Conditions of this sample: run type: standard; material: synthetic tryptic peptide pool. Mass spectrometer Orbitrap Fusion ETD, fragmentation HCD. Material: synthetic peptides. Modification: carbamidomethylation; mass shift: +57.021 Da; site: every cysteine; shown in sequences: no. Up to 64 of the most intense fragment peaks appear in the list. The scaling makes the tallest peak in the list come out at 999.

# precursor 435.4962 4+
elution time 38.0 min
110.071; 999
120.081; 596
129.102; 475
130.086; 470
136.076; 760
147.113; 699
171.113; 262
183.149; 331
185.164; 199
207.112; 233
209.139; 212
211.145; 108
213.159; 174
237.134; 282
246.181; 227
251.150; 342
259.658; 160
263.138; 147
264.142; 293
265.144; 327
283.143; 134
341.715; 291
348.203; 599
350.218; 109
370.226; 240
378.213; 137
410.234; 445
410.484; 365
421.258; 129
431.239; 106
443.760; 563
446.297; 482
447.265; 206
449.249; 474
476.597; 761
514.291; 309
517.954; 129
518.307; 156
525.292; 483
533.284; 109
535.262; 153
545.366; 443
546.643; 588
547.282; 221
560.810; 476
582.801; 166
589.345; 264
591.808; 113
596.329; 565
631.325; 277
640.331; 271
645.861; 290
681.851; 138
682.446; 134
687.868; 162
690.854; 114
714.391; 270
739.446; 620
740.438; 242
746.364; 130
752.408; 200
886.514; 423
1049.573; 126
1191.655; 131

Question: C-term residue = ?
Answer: K = lysine.

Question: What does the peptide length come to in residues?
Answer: The peptide has 16 residues.

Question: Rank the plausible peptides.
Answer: TPLHVAAYFGHVSLVK (99%)

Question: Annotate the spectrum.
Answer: H immonium 110.071, F immonium 120.081, y1-H2O 129.102, y1-NH3 130.086, Y immonium 136.076, y1 147.113, a2 171.113, int(PL-CO) 183.149, int(LV-CO) 185.164, int(HV-CO) 209.139, int(PL) 211.145, int(LV) 213.159, int(HV) 237.134, y2 246.181, int(LH) 251.150, y6^2+ 341.715, int(PLH) 348.203, int(LHV) 350.218, y7^2+ 370.226, y15^4+ 410.234, y15^4+ isotope 410.484, a4 421.258, p-NH3^4+ 431.239, y8^2+ 443.760, y4 446.297, int(PLHV) 447.265, b4 449.249, y13^3+ 476.597, y14^3+ 514.291, int(PLHVA) 518.307, y9^2+ 525.292, y5 545.366, y15^3+ 546.643, y10^2+ 560.810, int(PLHVAA) 589.345, y11^2+ 596.329, y12^2+ 645.861, b13-H2O^2+ 681.851, b13^2+ 690.854, y13^2+ 714.391, y7 739.446, y7 isotope 740.438, y8 886.514, y9 1049.573, y11 1191.655